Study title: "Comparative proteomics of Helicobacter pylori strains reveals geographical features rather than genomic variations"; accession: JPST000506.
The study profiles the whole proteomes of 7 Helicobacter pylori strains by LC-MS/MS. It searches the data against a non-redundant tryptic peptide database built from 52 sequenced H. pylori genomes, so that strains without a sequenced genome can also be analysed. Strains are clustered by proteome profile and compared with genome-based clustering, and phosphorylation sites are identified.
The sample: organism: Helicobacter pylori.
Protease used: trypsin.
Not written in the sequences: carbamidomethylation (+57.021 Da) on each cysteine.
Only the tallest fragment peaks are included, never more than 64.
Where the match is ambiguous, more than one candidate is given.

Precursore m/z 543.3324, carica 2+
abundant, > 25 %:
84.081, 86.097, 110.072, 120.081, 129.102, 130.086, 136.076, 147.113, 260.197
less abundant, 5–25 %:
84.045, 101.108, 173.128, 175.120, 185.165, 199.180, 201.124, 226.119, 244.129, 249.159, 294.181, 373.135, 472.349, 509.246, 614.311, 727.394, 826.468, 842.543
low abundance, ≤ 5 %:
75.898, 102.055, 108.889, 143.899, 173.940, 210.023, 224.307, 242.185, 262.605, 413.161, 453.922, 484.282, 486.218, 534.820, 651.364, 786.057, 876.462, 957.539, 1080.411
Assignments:
84.081: immonium K-NH3
86.097: immonium L/I
101.108: a1
129.102: y1-H2O
130.086: y1-NH3
147.113: y1
226.119: b2-H2O
242.185: y2-H2O
244.129: b2
260.197: y2
373.135: int. DDAA
413.161: b4-NH3
472.349: y4
534.820: precursor-NH3++
614.311: b6
727.394: b7
826.468: b8
842.543: y8
Interpretation: KDDAAILVLK
Confidence: firm
Modifications: none
Chemical formula: C49H88N12O15
Precursor mass error: +1.0 ppm
Backbone bonds with an ion: 5 of 9
Neutral mass: 1084.650 Da
Stretches of unproven order: K1-D2, D3-I6